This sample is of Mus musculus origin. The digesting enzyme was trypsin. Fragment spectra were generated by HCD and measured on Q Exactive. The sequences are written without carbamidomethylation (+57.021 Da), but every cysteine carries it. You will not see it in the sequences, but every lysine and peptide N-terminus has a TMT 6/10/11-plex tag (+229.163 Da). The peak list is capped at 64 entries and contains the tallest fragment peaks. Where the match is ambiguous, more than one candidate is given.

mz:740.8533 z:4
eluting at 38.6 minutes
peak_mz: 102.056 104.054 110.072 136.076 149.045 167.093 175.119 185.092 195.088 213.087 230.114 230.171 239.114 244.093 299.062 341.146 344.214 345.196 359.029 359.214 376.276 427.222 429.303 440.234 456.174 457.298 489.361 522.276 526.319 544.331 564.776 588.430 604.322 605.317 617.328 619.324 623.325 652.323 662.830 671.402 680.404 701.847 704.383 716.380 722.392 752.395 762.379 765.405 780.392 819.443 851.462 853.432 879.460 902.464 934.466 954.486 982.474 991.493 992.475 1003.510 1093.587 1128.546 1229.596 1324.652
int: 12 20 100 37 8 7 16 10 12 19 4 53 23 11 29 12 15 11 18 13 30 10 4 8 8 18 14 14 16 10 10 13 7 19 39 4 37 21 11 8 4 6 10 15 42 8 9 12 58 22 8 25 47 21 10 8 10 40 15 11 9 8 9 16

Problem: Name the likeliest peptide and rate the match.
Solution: EYTVMEPDQDGAAPSHTHIYQWR (near certain, 99%)

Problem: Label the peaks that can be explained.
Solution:
y1: 175.119
y4: 652.323
y5: 765.405
y6: 902.464
y7: 1003.510
y10: 1324.652
y10++: 662.830
y13++: 762.379
b1: 359.214
b2: 522.276
b3: 623.325
b4: 722.392
b5: 853.432
b6: 982.474
b3-H2O: 605.317
b4-H2O: 704.383
a6: 954.486
internal DGA: 244.093
internal PDQ: 341.146
internal PDQD: 456.174
E immonium: 102.056
M immonium: 104.054
H immonium: 110.072
Y immonium: 136.076
tag ion: 230.171
Likely also present: NICYVITHGDAKDQE (3+, m/z 741.05): b2 457.298, b3 617.328, b4 780.392, y5 819.443, b5 879.460, y6 934.466, y7 991.493, b7 1093.587, y8 1128.546, y9 1229.596